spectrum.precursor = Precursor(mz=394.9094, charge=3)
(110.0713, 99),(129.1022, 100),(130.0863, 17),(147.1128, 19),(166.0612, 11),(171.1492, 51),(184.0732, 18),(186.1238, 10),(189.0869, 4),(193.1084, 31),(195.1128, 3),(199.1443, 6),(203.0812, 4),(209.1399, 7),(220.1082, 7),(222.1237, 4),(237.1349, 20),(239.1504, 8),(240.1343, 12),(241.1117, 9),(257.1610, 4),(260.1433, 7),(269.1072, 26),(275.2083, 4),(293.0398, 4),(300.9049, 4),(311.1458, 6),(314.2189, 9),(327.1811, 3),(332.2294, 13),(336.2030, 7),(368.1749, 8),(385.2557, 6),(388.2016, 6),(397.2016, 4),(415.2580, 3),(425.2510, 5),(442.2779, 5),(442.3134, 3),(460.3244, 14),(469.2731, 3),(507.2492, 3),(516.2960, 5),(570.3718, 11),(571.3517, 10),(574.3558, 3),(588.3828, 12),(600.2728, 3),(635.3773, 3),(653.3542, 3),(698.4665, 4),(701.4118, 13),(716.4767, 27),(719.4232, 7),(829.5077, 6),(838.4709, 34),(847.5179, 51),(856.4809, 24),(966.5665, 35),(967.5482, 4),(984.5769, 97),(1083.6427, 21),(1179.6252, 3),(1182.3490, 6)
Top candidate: VVHMKQKGKK [0.99]
Modified residues: none
Elemental formula: C52H95N17O12S
Protein match: Protein S100-A10 (S100A10, P60903)
Position in protein: 88-97
Taxon: Homo sapiens
Peak identities: {"y1": 147.1128, "y2": 275.2083, "y3": 332.2294, "y4": 460.3244, "y5": 588.3828, "y6": 716.4767, "y7": 847.5179, "y8": 984.5769, "y9": 1083.6427, "b2": 199.1443, "b3": 336.2030, "y1-18": 129.1022, "y1-17": 130.0863, "y3-18": 314.2189, "y4-18": 442.3134, "y5-17": 571.3517, "y8-17": 967.5482, "a2": 171.1492, "internal KG": 186.1238, "internal VH-28": 209.1399, "internal VH": 237.1349, "internal HM-28": 241.1117, "internal KQ": 257.1610, "internal MK": 260.1433, "internal HM": 269.1072, "internal VHM": 368.1749, "internal KQK": 385.2557, "internal MKQ": 388.2016, "internal HMK": 397.2016, "internal KQKG": 442.2779, "internal MKQK": 516.2960, "immonium H": 110.0713}

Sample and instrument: organism=Homo sapiens. The sample: material: lung tumor tissue; clinical group: non-small cell lung carcinoma; extract: MHC class I immunoprecipitation (W6/32), eluted peptides. No protease was added before measurement. Spectra from orbitrap.